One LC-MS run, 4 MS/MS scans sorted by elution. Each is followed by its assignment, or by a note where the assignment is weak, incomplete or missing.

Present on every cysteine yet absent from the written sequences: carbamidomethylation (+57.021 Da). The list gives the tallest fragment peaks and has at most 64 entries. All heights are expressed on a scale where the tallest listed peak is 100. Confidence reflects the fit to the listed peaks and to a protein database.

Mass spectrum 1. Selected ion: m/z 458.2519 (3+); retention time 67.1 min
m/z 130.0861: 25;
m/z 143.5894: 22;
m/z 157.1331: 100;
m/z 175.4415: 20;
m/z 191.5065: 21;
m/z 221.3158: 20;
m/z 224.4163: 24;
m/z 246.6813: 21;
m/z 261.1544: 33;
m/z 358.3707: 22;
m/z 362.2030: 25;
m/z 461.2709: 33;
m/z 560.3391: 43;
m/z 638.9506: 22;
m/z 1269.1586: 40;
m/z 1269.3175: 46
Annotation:
y3 +GGK 261.1544
y4 +T 362.2030
y5 +V 461.2709
y6 +V 560.3391
y1-NH3 130.0861
a2 157.1331
Leading candidate: AIADTGANVVVTGGK
Match confidence: very likely, 90%
Other candidates: none found
Bond coverage: 4 of 14
Species: Homo sapiens

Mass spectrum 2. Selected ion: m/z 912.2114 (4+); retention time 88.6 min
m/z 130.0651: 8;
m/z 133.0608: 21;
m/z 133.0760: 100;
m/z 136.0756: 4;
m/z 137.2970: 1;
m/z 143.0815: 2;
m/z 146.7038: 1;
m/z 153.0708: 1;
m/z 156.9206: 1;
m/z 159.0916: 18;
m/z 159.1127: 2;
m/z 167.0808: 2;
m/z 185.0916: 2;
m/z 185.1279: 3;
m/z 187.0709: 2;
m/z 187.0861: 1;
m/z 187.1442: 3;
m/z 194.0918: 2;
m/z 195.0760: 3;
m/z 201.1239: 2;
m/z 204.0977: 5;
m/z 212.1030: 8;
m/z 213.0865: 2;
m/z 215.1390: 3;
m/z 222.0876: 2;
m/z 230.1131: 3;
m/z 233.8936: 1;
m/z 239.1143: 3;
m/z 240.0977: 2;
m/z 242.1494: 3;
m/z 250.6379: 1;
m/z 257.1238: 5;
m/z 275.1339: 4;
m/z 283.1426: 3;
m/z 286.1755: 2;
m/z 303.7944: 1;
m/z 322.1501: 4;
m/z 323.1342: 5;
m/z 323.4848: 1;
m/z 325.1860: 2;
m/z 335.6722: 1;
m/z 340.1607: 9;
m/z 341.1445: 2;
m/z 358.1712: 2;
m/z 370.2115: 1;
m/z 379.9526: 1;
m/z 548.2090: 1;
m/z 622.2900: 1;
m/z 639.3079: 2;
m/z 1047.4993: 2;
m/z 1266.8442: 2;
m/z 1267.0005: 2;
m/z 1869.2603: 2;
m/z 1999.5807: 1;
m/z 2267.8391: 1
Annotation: none
Leading candidate: no confident match

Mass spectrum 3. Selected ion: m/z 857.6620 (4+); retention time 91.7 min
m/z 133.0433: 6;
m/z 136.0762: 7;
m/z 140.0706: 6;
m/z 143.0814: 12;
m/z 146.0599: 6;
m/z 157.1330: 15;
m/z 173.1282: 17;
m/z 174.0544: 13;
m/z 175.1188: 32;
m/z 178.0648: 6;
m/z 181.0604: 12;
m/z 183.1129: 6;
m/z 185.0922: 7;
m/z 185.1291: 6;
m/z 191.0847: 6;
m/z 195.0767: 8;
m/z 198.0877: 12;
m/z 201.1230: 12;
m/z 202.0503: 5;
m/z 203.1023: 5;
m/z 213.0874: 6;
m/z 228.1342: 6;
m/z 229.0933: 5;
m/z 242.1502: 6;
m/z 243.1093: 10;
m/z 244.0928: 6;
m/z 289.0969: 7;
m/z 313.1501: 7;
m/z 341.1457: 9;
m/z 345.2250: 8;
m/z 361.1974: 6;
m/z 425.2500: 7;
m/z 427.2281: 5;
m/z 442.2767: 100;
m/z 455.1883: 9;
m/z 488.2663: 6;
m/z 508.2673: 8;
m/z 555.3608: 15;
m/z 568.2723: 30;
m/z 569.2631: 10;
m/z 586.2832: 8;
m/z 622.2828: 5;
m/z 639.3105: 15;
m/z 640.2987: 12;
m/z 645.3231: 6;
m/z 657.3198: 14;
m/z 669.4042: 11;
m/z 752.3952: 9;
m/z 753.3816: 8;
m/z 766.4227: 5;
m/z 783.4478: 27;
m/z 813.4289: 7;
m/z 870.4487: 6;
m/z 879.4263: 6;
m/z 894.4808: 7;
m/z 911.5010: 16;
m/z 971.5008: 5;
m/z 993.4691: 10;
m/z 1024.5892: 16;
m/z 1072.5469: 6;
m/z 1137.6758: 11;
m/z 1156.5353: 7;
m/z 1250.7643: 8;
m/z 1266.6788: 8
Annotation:
y1 +R 175.1188
y2 +W 361.1974
y3 +F 508.2673
y4 +H 645.3231
y6 +SF 879.4263
y7 +N 993.4691
y8 +Y 1156.5353
b4 488.2663
b7 +PEV 813.4289
b8 +G 870.4487
b9 +T 971.5008
b10 +T 1072.5469
a2 191.0847
Imm-Y 136.0762
Leading candidate: SMLRPEVGTTSQDSALLDQELYNSFHFWR
Match confidence: very likely, 90%
Other candidates: none found
Bond coverage: 12 of 28
Species: Homo sapiens

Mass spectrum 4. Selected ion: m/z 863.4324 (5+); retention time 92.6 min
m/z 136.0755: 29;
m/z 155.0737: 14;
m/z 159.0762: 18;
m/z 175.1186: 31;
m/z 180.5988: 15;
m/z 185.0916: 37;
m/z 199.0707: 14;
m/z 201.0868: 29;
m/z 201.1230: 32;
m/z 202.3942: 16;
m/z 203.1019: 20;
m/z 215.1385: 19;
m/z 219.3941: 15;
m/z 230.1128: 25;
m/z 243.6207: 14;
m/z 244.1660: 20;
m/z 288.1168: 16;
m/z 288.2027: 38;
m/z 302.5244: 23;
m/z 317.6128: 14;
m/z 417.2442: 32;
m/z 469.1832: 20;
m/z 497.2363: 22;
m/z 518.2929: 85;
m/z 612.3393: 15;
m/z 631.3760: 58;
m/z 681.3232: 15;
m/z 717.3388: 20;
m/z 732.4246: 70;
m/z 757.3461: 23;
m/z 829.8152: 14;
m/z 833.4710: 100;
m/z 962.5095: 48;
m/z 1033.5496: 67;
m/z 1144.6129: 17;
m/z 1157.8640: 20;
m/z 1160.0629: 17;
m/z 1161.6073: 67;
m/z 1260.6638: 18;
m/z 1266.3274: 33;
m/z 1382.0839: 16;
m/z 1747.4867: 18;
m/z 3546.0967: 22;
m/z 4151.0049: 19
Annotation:
y1 +R 175.1186
y2 +L 288.2027
y3 +E 417.2442
y4 +T 518.2929
y5 +L 631.3760
y6 +T 732.4246
y7 +T 833.4710
y8 +E 962.5095
y9 +A 1033.5496
y11 +GA 1161.6073
b6 757.3461
internal-SA 159.0762
internal-TT-H2O 185.0916
internal-AE 201.0868
internal-TV 201.1230
internal-TT 203.1019
internal-TL 215.1385
internal-TQ 230.1128
internal-SAE 288.1168
Imm-Y 136.0755
Leading candidate: NREELDKYWSQQIEESTTVVTTQSAEVGAAETTLTELR
Match confidence: very likely, 90%
Other candidates: none found
Bond coverage: 11 of 37
Species: Homo sapiens

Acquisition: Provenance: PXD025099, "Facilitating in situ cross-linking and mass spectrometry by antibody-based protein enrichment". The sample originates from Homo sapiens. The sample: treatment: DSS cross-linking; extract: anti-CCT antibody immunoprecipitation. Proteolysis was carried out with trypsin. The fragmentation method was HCD, and the measurements were made on Q Exactive HF.